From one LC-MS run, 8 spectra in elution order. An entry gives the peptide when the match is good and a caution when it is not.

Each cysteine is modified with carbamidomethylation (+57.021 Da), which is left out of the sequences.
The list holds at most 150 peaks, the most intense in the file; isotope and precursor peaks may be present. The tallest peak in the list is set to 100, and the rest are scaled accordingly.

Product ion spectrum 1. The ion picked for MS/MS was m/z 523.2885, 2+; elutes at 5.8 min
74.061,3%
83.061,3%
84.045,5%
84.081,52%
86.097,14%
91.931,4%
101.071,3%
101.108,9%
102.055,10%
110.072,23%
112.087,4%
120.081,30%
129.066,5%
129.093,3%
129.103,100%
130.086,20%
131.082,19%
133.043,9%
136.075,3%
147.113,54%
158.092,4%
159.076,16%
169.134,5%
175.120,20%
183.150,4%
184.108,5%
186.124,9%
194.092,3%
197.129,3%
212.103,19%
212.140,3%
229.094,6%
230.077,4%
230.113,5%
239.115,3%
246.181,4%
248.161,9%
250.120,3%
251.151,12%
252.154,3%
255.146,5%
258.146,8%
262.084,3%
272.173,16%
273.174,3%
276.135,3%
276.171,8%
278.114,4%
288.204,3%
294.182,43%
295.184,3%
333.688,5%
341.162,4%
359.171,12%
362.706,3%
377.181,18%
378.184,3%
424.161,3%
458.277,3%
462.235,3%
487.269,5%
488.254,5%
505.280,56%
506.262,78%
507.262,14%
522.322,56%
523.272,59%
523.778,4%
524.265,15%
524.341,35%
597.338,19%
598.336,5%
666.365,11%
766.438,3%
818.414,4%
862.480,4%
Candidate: no confident match
Precursor neutral mass: 1044.562 Da

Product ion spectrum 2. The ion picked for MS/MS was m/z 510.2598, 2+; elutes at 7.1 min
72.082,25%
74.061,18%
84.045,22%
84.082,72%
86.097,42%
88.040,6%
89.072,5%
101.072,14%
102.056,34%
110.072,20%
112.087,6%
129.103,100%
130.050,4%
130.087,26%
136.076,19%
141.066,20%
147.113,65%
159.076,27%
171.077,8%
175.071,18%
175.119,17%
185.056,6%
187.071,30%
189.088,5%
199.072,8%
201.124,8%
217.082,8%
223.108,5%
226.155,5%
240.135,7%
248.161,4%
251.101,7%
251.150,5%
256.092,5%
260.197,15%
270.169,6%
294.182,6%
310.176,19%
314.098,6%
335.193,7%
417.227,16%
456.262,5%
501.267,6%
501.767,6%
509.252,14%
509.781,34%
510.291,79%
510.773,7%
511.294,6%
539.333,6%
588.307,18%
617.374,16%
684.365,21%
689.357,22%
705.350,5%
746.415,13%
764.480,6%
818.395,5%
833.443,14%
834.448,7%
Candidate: no confident match
Precursor neutral mass: 1018.505 Da

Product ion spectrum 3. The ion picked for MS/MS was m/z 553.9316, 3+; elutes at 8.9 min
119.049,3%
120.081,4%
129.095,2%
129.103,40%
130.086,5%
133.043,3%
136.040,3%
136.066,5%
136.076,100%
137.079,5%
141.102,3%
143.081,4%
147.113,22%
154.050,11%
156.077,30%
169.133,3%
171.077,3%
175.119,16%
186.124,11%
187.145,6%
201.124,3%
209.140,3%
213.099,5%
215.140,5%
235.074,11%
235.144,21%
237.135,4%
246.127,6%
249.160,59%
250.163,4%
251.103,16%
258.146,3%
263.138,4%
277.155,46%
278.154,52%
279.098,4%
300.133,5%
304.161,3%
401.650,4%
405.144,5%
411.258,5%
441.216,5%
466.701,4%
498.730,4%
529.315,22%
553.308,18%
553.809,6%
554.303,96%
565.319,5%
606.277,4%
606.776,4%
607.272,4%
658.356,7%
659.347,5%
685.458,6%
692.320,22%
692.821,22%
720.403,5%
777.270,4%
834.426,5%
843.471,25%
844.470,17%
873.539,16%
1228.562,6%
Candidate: YLATSQPRPDSSGSGH, probable, 85%
Modified residues: none; Formula: C69H106N22O26; Precursor neutral mass: 1658.773 Da
Fragment assignments: [(156.08, "y1"), (213.10, "y2"), (300.13, "y3"), (498.73, "y10^2+"), (606.28, "y12^2+"), (692.32, "y14^2+"), (277.16, "b2"), (249.16, "a2"), (136.08, "Imm-Y"), (137.08, "Imm-Y 13C"), (250.16, "a2 13C"), (606.78, "y12^2+ 13C"), (607.27, "y12^2+ 13C2"), (692.82, "y14^2+ 13C")]

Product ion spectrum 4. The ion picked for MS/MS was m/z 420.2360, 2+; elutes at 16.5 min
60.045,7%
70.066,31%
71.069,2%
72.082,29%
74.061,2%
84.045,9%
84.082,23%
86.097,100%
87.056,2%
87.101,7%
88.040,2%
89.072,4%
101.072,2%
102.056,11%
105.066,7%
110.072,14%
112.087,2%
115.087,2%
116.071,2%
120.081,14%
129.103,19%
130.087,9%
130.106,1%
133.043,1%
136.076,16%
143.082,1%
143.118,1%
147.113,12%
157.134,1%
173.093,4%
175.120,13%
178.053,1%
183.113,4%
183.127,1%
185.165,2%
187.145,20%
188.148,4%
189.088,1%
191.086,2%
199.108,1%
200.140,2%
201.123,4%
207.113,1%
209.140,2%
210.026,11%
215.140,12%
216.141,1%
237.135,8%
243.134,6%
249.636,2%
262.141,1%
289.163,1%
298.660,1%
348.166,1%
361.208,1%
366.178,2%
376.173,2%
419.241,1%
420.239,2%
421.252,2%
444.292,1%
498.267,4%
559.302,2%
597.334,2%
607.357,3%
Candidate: EIVHDVK, outside chance, 25%
Precursor neutral mass: 838.457 Da
Fragment assignments: [(147.11, "y1"), (361.21, "y3"), (498.27, "y4"), (249.64, "y4^2+"), (597.33, "y5"), (243.13, "b2"), (129.10, "y1-H2O"), (130.09, "y1-NH3"), (102.06, "a1"), (215.14, "a2"), (209.14, "int(VH-CO)"), (237.14, "int(VH)"), (72.08, "Imm-V"), (84.05, "Imm-E-H2O"), (84.08, "Imm-K-NH3"), (86.10, "Imm-L/I"), (88.04, "Imm-D"), (110.07, "Imm-H"), (87.10, "Imm-L/I 13C"), (130.11, "y1-H2O 13C"), (216.14, "a2 13C")]

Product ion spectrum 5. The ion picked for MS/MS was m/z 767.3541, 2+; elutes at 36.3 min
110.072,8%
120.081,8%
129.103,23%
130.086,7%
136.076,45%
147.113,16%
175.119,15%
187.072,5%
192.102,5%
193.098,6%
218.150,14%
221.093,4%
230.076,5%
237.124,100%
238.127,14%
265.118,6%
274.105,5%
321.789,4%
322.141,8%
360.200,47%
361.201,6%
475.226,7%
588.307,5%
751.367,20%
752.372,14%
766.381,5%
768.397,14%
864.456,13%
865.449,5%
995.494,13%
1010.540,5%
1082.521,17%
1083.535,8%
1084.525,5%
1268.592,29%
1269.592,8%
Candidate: unknown
Precursor neutral mass: 1532.694 Da

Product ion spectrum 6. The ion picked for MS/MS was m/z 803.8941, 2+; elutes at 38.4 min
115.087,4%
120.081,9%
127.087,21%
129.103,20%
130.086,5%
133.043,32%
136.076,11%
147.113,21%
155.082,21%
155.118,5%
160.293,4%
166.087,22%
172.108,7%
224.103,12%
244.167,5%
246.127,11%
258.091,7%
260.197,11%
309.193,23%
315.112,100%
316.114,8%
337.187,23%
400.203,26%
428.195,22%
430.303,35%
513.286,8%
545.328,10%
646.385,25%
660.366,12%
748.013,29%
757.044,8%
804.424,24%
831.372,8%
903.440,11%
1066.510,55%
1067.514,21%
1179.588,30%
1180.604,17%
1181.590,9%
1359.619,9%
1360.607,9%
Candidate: no confident match
Precursor neutral mass: 1605.774 Da

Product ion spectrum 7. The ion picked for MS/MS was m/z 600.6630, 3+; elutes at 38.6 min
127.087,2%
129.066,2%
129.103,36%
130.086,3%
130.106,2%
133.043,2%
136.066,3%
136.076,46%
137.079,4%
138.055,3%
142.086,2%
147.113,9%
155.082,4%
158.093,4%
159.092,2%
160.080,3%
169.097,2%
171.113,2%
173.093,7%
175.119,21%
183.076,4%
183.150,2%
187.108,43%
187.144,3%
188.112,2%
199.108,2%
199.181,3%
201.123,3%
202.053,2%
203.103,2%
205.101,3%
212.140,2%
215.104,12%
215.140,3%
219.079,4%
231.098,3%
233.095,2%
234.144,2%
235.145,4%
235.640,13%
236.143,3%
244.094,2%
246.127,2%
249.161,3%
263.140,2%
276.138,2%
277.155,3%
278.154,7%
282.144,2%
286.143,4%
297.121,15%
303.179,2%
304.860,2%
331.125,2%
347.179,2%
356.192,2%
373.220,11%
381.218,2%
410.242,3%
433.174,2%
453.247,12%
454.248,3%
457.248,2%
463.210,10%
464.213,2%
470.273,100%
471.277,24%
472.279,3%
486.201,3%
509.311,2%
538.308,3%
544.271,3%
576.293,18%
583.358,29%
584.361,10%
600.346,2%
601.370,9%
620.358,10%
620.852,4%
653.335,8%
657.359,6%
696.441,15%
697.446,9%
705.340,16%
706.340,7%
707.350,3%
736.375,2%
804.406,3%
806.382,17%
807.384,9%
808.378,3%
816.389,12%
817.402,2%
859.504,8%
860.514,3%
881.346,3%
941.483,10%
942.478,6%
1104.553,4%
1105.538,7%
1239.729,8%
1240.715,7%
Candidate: no confident match
Precursor neutral mass: 1798.967 Da

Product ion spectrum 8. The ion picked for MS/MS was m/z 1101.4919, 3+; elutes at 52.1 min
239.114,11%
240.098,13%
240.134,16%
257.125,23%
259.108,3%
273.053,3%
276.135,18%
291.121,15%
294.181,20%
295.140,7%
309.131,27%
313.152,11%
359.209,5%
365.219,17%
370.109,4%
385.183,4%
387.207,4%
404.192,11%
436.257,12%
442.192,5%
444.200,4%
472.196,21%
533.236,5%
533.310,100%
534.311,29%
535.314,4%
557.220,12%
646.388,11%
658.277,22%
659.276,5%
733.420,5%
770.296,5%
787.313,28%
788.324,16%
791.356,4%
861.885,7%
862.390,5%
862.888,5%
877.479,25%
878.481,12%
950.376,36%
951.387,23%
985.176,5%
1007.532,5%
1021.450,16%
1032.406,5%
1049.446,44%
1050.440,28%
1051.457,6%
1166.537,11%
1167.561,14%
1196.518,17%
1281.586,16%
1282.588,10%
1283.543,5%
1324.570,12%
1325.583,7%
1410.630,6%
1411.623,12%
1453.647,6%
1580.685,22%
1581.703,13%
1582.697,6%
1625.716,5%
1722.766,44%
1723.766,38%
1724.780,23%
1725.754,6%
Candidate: no confident match
Precursor neutral mass: 3301.454 Da

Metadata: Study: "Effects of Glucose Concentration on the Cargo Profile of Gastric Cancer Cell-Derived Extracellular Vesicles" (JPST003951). The material is from Mus musculus. Recorded for this sample: strain: GAN-KP gastric cancer cells; material: extracellular vesicles from conditioned medium. enzyme=trypsin. For these measurements the instrument was Q Exactive.